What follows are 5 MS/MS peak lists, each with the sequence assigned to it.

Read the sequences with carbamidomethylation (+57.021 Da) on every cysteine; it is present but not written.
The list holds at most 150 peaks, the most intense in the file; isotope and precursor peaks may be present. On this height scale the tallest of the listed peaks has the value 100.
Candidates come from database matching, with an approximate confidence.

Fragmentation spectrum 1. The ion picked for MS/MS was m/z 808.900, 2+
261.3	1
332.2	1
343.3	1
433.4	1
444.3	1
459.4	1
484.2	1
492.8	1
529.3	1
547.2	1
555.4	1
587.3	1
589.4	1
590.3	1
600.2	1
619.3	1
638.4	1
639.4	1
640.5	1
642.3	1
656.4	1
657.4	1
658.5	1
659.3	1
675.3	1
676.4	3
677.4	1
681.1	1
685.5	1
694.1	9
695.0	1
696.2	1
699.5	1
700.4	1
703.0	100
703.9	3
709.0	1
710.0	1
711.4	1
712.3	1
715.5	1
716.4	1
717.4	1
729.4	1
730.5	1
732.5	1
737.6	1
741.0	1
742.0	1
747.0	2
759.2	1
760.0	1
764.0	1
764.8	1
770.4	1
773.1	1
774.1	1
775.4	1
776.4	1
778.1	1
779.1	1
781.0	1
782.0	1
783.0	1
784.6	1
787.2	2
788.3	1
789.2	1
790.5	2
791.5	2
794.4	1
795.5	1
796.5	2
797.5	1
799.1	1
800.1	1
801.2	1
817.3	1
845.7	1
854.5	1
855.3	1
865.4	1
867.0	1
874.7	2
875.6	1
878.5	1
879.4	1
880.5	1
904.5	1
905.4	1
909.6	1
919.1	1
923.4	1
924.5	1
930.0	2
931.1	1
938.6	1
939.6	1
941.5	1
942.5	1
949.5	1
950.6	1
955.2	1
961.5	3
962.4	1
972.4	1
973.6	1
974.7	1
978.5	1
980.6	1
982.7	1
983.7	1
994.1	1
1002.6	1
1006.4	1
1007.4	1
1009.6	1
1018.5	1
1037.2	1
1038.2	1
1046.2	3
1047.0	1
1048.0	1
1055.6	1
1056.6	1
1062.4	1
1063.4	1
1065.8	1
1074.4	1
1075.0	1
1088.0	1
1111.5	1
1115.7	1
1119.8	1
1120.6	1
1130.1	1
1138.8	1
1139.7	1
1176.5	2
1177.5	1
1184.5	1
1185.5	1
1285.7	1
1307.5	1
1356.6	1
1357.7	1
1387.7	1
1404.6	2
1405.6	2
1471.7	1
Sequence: VLPMNTGVEGGETANK - 90%
Modified residues: none; Elemental formula: C67H113N19O25S; Intensity explained: 58%; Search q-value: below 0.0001; Precursor neutral mass: 1615.785 Da
Fragment assignments: 676.4 is y(7), 677.4 is y(7) 13C, 694.1 is y(14)-H2O^2, 703.0 is y(14)^2, 961.5 is y(10), 962.4 is y(10) 13C, 1404.6 is y(14), 1405.6 is y(14) 13C

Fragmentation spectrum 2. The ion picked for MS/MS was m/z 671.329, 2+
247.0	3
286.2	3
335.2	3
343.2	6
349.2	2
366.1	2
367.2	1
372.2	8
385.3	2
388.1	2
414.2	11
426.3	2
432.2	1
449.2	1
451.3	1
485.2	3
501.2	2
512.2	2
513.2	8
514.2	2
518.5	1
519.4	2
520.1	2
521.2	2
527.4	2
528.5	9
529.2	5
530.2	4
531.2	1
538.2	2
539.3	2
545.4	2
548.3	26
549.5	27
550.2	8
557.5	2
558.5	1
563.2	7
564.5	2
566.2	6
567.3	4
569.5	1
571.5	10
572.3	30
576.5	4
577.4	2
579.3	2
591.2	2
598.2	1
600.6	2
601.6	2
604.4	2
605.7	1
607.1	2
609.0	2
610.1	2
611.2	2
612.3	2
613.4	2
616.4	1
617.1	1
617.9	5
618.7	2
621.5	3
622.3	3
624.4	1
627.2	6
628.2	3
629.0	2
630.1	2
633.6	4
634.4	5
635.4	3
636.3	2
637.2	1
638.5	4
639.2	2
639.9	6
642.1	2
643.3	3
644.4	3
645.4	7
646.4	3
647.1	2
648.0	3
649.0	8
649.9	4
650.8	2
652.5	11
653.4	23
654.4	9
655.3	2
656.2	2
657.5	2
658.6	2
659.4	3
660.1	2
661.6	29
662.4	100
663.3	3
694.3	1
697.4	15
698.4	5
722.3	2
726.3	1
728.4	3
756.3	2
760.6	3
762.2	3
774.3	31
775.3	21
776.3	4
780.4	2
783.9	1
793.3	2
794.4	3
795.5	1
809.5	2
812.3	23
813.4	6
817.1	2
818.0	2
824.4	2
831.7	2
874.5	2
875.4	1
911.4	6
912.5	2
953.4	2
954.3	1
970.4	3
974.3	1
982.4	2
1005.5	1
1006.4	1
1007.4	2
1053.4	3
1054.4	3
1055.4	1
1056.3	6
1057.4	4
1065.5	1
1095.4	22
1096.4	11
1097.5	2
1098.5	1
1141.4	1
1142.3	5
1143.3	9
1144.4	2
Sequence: QCAAVDPVEPQK - 99%
Modified residues: only the fixed ones; Elemental formula: C56H92N16O20S; Intensity explained: 27%; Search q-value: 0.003; Precursor neutral mass: 1340.643 Da
Fragment assignments: 343.2 is b(3)-NH3, 372.2 is y(3), 414.2 is b(4)-NH3, 501.2 is y(4), 513.2 is b(5)-NH3, 514.2 is b(5)-NH3 13C, 627.2 is b(6)-H2O, 645.4 is b(6), 646.4 is b(6) 13C, 662.4 is prec-H2O^2, 697.4 is y(6), 698.4 is y(6) 13C, 794.4 is y(7)-H2O, 795.5 is y(7)-H2O 13C, 812.3 is y(7), 911.4 is y(8), 912.5 is y(8) 13C, 970.4 is b(9)

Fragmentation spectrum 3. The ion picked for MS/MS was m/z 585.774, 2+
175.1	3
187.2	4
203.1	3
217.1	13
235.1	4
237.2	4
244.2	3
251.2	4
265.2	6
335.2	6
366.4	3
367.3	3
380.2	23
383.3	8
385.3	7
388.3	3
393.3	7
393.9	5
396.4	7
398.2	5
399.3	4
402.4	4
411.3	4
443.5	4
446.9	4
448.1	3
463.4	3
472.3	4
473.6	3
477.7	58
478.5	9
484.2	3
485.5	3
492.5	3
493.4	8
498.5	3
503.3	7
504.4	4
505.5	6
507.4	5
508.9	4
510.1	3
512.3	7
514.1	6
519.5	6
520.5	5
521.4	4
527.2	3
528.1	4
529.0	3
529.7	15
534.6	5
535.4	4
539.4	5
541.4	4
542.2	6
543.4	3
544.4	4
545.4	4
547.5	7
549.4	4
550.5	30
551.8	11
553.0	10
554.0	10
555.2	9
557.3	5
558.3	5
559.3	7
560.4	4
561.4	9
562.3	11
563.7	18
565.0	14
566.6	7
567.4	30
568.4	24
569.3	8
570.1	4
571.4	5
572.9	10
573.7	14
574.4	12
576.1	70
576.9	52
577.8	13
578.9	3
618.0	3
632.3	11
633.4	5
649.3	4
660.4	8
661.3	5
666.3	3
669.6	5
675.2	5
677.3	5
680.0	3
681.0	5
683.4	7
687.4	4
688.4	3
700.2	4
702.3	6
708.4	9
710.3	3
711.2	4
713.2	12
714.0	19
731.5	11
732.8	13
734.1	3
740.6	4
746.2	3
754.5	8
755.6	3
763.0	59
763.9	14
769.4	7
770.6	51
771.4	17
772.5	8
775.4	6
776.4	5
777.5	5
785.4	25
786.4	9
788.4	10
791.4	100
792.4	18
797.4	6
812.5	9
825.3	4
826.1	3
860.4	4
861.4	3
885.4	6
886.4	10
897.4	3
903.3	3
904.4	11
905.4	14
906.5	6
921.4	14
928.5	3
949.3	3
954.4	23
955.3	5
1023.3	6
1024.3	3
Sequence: SEYPEYGAVR - 95%
Modified residues: none; Elemental formula: C52H75N13O18; Intensity explained: 18%; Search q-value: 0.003; Precursor neutral mass: 1169.533 Da
Fragment assignments: 175.1 is y(1), 217.1 is b(2), 380.2 is b(3), 477.7 is y(8)^2, 677.3 is y(6)-NH3, 791.4 is y(7), 792.4 is y(7) 13C, 897.4 is b(8), 954.4 is y(8), 955.3 is y(8) 13C

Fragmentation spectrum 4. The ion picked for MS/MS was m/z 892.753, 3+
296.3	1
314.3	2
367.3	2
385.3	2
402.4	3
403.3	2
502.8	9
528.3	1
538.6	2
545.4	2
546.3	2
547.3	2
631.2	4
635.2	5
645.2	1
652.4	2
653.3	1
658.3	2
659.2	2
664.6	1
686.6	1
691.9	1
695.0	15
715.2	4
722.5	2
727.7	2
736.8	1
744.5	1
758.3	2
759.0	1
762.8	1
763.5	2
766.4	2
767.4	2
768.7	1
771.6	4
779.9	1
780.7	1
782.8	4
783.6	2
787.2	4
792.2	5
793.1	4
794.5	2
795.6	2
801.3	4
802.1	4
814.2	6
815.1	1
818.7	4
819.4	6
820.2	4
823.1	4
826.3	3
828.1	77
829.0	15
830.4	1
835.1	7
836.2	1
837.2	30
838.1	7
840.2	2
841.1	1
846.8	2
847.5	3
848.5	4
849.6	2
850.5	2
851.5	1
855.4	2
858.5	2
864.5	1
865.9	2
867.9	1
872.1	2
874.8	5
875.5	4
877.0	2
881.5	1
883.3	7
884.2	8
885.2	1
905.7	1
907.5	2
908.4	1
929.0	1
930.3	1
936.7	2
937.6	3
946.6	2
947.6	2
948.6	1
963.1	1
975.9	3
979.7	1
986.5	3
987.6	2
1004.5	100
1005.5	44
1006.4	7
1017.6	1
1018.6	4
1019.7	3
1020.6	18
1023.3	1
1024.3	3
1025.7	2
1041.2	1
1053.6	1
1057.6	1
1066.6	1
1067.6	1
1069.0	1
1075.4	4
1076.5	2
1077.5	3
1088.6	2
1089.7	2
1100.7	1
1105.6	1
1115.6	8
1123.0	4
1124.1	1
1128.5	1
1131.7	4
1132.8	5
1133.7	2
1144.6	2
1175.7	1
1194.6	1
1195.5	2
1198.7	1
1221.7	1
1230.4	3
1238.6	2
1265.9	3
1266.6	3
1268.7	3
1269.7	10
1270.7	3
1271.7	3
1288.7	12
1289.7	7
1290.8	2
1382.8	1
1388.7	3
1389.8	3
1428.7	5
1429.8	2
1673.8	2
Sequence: SICAICIDNKLPESAPGEEDSTAAK - 99%
Modified residues: only the fixed ones; Elemental formula: C110H182N30O43S2; Intensity explained: 46%; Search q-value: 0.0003; Precursor neutral mass: 2675.237 Da
Fragment assignments: 502.8 is y(10)^2, 695.0 is y(14)^2, 828.1 is b(15)-H2O^2, 837.2 is b(15)^2, 907.5 is y(9), 908.4 is y(9) 13C, 1004.5 is y(10), 1005.5 is y(10) 13C, 1075.4 is y(11), 1076.5 is y(11) 13C, 1123.0 is y(21)^2, 1288.7 is b(11), 1289.7 is b(11) 13C, 1388.7 is y(14), 1389.8 is y(14) 13C

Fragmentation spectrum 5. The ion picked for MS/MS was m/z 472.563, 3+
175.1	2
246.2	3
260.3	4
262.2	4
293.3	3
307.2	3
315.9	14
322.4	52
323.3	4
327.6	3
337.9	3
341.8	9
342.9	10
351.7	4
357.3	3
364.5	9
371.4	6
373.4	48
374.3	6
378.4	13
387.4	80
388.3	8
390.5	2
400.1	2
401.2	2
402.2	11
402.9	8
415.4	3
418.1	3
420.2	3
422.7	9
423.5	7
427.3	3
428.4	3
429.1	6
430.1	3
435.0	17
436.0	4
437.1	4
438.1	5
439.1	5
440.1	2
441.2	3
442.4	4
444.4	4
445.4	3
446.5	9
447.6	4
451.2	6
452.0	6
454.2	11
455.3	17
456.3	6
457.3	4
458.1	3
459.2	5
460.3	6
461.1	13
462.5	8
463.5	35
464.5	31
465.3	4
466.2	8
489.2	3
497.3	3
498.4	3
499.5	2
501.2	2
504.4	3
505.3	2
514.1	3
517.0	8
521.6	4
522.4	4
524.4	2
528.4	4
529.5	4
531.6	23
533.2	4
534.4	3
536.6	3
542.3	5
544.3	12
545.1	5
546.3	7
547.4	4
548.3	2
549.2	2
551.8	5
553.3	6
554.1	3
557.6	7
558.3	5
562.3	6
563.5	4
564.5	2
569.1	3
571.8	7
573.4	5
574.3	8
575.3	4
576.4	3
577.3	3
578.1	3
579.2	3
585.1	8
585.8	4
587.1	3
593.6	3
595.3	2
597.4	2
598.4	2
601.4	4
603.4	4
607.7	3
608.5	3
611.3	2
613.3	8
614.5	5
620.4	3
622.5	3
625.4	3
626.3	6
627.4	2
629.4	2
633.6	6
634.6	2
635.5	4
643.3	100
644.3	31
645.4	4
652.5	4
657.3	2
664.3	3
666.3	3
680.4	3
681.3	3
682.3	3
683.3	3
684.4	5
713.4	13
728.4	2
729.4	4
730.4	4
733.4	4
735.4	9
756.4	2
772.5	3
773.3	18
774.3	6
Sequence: FGHSIACPGDLNK - 99%
Modified residues: only the fixed ones; Elemental formula: C61H94N18O19S; Intensity explained: 31%; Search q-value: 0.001; Precursor neutral mass: 1414.667 Da
Fragment assignments: 322.4 is y(6)^2, 378.4 is b(7)-H2O^2, 387.4 is b(7)^2, 402.2 is y(7)^2, 455.3 is b(9)-H2O^2, 542.3 is b(5), 613.3 is b(6), 643.3 is y(6), 644.3 is y(6) 13C, 773.3 is b(7), 774.3 is b(7) 13C

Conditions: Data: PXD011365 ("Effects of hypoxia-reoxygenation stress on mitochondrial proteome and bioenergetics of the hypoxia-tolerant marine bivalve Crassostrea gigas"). The material is from Magallana gigas. Digestion enzyme: trypsin. MS2 resolution: low (0.5 m/z tolerance).